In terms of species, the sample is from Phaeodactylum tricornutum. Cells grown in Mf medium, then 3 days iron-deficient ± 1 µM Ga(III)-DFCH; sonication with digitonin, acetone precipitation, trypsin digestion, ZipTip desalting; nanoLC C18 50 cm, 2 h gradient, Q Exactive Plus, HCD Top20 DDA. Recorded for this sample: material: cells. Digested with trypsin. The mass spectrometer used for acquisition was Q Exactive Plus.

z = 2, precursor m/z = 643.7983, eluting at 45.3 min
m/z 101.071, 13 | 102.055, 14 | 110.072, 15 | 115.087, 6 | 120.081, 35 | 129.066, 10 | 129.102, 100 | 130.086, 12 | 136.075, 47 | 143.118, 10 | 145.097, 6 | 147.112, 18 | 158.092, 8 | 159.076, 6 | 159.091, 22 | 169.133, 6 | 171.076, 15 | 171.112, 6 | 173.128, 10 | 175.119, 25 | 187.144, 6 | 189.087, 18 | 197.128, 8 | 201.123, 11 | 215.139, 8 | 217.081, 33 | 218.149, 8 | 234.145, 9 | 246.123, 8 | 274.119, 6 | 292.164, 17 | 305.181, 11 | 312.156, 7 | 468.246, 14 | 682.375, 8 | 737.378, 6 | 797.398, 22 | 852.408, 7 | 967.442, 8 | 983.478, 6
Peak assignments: y1 +K (147.112) | y2 +S (234.145) | y3 +A (305.181) | y4 +Y (468.246) | y6 +TL (682.375) | y7 +D (797.398) | y8 +W (983.478) | b2 +TD (217.081) | y1-H2O (129.102) | y1-NH3 (130.086) | a2 (189.087) | immonium Y (136.075) | immonium W (159.091)
Best candidate: TDSWDTLYASK (99%)
Theoretical neutral mass: 1285.5826 Da
Precursor error: -0.5 ppm
Intensity explained: 53%
Cleavages seen: 8 of 10
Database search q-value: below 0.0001
Protein's organism: Phaeodactylum tricornutum
Observed mass: 1285.582 Da
Order not shown by the fragments: T1-D2, T6-L7